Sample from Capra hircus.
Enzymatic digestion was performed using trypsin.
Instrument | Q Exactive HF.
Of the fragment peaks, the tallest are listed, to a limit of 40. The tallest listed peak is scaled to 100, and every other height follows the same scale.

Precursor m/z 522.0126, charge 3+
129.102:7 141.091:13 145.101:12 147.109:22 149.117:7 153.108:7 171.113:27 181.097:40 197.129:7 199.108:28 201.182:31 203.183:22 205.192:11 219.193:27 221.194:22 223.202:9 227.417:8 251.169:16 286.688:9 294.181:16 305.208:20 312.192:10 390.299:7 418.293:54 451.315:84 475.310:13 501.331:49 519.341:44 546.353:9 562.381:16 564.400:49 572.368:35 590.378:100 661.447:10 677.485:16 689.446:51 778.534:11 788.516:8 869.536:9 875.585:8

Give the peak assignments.
y_1 +K[+304.2054] (451.315), y_2 +L (564.400), y_3 +L (677.485), y_4 +T (778.534), y_5 +P (875.585), b_1 +[+304.2054]-L (418.293), b_2 +T (519.341), b_3 +A (590.378), b_4 +V (689.446), b_2-18 (501.331), b_3-18 (572.368), b_6-18 (869.536), a_1 (390.299), a_3 (562.381), a_4 (661.447), internal-AV (171.113), internal-PT-18 (181.097), internal-VP (197.129), internal-PT (199.108), internal-PTL-18 (294.181), internal-PTL (312.192)

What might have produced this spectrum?
  [+304.2054]-LTAVPTLLK[+304.2054] - 99%

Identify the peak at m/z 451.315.
For m/z 451.315, the assignment is y_1: the last residue (K), charge 1+.

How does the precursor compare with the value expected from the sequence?
Theory gives m/z 522.0146; the error is then -3.9 ppm.